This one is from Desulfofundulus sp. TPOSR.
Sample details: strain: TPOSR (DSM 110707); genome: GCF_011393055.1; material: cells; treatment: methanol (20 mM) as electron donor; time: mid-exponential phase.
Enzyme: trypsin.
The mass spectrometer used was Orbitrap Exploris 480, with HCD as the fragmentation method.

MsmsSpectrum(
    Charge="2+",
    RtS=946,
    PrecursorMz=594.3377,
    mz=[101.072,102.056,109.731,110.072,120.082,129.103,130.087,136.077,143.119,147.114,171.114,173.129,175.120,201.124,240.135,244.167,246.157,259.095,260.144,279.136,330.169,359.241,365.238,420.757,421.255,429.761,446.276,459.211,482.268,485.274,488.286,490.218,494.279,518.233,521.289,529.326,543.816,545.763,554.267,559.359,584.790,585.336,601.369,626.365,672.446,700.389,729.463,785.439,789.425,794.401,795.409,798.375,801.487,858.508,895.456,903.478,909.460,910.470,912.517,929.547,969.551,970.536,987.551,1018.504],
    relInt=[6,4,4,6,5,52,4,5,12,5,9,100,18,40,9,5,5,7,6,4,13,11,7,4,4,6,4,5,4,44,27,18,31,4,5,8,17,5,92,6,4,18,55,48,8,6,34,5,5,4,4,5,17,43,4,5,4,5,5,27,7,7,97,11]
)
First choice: TVEEKIELAR (prob. 99%)
Elemental formula: C51H90N14O18; From protein: PmbA protein (SAMN02745219_01742, A0A1M6GI57)
Peak annotations: 102.056 is Imm-E, 173.129 is a_2, 175.120 is y_1, 201.124 is b_2, 246.157 is y_2, 259.095 is internal EE, 330.169 is b_3, 359.241 is y_3, 365.238 is y_6²⁺, 420.757 is y_7-H2O²⁺, 429.761 is y_7²⁺, 459.211 is b_4, 485.274 is y_8-H2O²⁺, 488.286 is y_4, 494.279 is y_8²⁺, 543.816 is y_9²⁺, 585.336 is parent-H2O²⁺, 601.369 is y_5, 700.389 is b_6, 729.463 is y_6, 858.508 is y_7, 969.551 is y_8-H2O, 987.551 is y_8